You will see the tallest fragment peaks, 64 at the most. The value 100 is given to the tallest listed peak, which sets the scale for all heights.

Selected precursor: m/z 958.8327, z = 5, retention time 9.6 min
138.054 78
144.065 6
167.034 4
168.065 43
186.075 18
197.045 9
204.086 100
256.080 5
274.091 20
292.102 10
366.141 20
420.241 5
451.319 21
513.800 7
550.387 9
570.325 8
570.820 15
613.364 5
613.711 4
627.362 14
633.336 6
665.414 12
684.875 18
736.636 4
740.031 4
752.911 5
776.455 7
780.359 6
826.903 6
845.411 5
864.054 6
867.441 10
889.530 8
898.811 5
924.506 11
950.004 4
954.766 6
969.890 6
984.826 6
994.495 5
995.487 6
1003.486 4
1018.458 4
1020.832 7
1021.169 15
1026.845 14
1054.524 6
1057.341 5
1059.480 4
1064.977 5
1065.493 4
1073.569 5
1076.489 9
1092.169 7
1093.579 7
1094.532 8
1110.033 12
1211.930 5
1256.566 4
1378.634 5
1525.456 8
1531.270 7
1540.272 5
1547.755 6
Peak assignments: HexNAc fragment 138.054 | HexNAc fragment 144.065 | HexNAc-2H2O 168.065 | HexNAc-H2O 186.075 | HexNAc 204.086 | NeuAc-H2O 274.091 | NeuAc 292.102 | HexHexNAc 366.141 | b(1) 420.241 | y(1) 451.319 | b(7)²⁺ 513.800 | y(2) 550.387 | b(8)²⁺ 570.820 | b(9)²⁺ 627.362 | y(3) 665.414 | b(10)²⁺ 684.875 | b(5) 776.455 | b(13)²⁺ 867.441 | b(6) 889.530 | b(16)-H2O²⁺ 994.495 | b(16)²⁺ 1003.486 | y(15)-NH3²⁺ 1018.458 | Y0³⁺ 1026.845 | y(6) 1073.569 | Y1³⁺ 1094.532 | b(20)-NH3²⁺ 1256.566
Match: [TMTpro]-DGSIVIHNLDYSDN[Glycan:HexNAc3Hex5NeuAc1]GTFTC[Carbamidomethyl]DVK[TMTpro] at M+1
Estimated confidence: very likely
Competing matches: n/a
Chemical formula: C186[13C]14H316N34[15N]4O93S; Theoretical neutral mass: 4788.1238 Da; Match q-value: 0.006; From protein: Myelin protein P0 (MPZ, P25189); Protein positions: 109-130; Species: Homo sapiens; Residues whose order the peaks leave open: G2-V5, Y11-D13, N14-T16, F17-C19

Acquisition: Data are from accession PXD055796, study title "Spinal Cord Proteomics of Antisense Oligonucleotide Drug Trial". Taxon: Homo sapiens. Sample details: run type: fraction series; material: spinal cord tissue; extract: high-pH reversed-phase peptide fraction; fraction: 60. Proteolysis: trypsin. Acquisition: HCD on Orbitrap Astral.